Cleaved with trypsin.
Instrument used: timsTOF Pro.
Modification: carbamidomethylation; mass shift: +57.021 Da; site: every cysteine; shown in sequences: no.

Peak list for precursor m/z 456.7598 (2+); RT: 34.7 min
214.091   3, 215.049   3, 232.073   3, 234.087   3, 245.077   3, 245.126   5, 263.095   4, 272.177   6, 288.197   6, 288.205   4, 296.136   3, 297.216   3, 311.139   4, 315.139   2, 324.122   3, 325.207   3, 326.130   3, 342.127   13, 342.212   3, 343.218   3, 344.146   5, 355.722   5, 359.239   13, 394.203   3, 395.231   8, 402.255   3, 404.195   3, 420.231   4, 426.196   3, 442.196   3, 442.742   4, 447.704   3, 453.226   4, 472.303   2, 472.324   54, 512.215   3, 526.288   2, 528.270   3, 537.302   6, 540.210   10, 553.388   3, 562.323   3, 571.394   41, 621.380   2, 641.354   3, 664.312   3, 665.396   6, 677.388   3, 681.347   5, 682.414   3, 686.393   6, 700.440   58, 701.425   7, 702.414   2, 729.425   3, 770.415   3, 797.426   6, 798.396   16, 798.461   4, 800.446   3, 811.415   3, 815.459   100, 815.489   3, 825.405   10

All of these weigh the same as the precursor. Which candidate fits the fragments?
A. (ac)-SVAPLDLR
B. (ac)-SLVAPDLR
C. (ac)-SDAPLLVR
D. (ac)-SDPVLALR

D, that is, (ac)-SDPVLALR.

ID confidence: 0.98
Labelled peaks: 245.08 = b(2), 288.21 = y(2), 324.12 = b(3)-H2O, 342.13 = b(3), 342.21 = y(3)-NH3, 359.24 = y(3), 472.32 = y(4), 571.39 = y(5)